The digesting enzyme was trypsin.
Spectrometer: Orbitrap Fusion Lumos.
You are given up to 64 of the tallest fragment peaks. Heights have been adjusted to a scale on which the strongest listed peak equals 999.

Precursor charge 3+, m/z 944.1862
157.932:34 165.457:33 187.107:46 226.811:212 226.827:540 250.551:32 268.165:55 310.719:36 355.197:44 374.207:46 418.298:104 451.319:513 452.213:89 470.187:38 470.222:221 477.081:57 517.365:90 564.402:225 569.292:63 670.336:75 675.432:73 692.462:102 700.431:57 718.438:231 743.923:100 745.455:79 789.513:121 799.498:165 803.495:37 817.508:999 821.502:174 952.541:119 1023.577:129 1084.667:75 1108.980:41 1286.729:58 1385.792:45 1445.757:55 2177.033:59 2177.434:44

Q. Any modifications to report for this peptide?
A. Yes, it bears a TMTpro tag on the N-terminus and a TMTpro tag on K21.

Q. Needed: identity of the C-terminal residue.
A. The residue is lysine (K).

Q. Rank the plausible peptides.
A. (tmtpro)-LVNSVPGLSDVTSSFAMEQIK(tmtpro)
Confidence: firm

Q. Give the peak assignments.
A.
187.107	SV internal
268.165	PGL internal
355.197	PGLS internal
418.298	b1
451.319	y1
470.222	PGLSD internal
517.365	b2
564.402	y2
569.292	PGLSDV internal
675.432	y3-NH3
692.462	y3
700.431	b4-H2O
718.438	b4
789.513	a5
799.498	b5-H2O
803.495	y4-H2O
817.508	b5
821.502	y4
952.541	y5
1023.577	y6
1084.667	b8
1286.729	b10
1385.792	b11
1445.757	y10

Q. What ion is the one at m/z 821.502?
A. It is y4 at m/z 821.502: the last 4 residues (EQIK), charge 1+.

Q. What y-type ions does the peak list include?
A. y1, y2, y3, y4, y5, y6 and y10.

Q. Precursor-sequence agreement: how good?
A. We calculate m/z 944.1887, so the error is -2.7 ppm.

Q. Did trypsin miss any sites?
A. Zero.